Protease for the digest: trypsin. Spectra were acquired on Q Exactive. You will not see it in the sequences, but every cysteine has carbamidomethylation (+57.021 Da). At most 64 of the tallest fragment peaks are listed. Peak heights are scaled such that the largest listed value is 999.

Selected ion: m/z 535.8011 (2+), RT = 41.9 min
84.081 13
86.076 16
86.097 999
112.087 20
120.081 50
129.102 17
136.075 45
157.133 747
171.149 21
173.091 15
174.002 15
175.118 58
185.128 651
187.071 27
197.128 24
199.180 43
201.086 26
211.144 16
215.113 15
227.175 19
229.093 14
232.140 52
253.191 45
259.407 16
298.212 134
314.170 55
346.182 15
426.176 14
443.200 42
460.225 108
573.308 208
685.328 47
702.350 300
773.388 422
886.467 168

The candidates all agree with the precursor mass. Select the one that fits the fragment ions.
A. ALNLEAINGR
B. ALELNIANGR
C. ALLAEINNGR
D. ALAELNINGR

ALLAEINNGR, labeled C. b and y ion matches: 5 for A, 6 for B, 10 for C and 6 for D.

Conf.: secure
Peak identities:
175.12  y1+ +R
232.14  y2+ +G
346.18  y3+ +N
460.23  y4+ +N
573.31  y5+ +I
702.35  y6+ +E
773.39  y7+ +A
886.47  y8+ +L
185.13  b2+ +AL
298.21  b3+ +L
215.11  y2-NH3+
443.20  y4-NH3+
685.33  y6-NH3+
157.13  a2+
173.09  internal-AE-CO
199.18  internal-LL-CO
201.09  internal-AE
227.18  internal-LL
229.09  internal-NN
314.17  internal-LAE
86.10  imm. L/I
112.09  imm. R-NH3